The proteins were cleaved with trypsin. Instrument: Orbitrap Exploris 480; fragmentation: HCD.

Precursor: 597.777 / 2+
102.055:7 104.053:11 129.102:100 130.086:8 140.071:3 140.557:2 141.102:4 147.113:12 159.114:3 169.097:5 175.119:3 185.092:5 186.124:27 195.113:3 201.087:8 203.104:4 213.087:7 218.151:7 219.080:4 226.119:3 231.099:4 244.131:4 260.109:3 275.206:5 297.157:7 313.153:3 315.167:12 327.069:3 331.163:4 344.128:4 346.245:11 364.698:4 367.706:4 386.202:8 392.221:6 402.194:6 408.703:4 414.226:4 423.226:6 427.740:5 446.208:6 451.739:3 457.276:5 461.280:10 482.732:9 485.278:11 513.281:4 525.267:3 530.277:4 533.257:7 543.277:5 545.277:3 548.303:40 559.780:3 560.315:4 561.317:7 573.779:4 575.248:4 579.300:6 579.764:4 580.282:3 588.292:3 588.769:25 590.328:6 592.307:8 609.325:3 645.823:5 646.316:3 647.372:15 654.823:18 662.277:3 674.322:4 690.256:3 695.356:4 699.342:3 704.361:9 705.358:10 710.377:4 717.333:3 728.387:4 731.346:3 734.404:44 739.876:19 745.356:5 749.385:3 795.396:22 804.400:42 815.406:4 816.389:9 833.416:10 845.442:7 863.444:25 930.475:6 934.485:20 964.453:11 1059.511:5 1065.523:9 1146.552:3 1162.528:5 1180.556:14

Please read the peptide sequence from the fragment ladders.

The precursor appears at m/z 597.777 with charge 2+; its neutral mass is 1193.539 Da.

y ladder, read from the C-terminal end, beginning with water plus a proton (19.018):
y1 147.113: +128.095 = K
y2 275.206: +128.093 = K
y3 461.280: +186.074 = W
y4 590.328: +129.048 = E
y5 705.358: +115.030 = D
y6 833.416: +128.058 = Q
y7 964.453: +131.037 = M
Remaining mass between the last y ion and MH+: 230.09 = a gap, perhaps E + T, or M + V

Reading, N- to C-terminus: [gap 230.09]MQDEWKK (unresolved stretches are given as masses).

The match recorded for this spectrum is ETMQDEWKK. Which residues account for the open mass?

- ET: calculated 230.090, observed 230.09
Total: 1193.539 Da calculated, 1193.539 Da from the precursor.

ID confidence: very high
Fragment annotation: 102.055: a1 | 104.053: imm. M | 129.102: y1-H2O | 130.086: y1-NH3 | 147.113: y1 | 203.104: a2 | 213.087: b2-H2O | 231.099: b2 | 275.206: y2 | 344.128: b3-H2O | 408.703: y6-NH3++ | 461.280: y3 | 482.732: y7++ | 533.257: y8++ | 588.769: p-H2O++ | 590.328: y4 | 705.358: y5 | 815.406: y6-H2O | 816.389: y6-NH3 | 833.416: y6 | 964.453: y7 | 1065.523: y8
Further peaks fit a co-eluting peptide: GKEAVKDMAESVSDKAK, 3+, precursor 598.31. Ions: 186.124: b2 | 218.151: y2 | 315.167: b3 | 346.245: y3 | 386.202: b4 | 548.303: y5 | 647.372: y6 | 734.404: y7 | 863.444: y8 | 930.475: b9 | 934.485: y9 | 1059.511: b10 | 1146.552: b11 | 1180.556: y11